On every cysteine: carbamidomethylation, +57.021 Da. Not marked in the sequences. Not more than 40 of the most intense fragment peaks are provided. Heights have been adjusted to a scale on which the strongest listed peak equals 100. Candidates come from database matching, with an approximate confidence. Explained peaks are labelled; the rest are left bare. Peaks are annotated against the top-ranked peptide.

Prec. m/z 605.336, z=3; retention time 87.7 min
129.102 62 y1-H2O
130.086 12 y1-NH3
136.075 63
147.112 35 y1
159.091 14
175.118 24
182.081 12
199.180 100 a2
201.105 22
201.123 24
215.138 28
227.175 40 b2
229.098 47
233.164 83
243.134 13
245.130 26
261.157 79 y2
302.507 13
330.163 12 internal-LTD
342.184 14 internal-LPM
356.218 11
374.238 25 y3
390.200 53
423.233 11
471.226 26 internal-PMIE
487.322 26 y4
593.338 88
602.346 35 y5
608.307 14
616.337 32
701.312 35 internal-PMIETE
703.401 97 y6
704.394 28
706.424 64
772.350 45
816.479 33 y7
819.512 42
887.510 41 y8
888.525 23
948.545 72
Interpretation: LLPMIETEALTDLLNK
Confidence: very high
Mods: none
Molecular formula: C81H140N18O26S
Residues the ladder does not order: P3-E8
Apparently also in the isolation window: FLELLGITFR/2 at m/z 604.86, with y1 175.118, b3 390.200, y3 423.233, y5 593.338, y6 706.424, y8 948.545

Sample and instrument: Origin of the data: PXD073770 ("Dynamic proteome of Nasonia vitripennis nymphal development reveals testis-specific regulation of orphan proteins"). Biological source: Nasonia vitripennis. Protein digestion was performed with trypsin. Instrument: Q Exactive HF.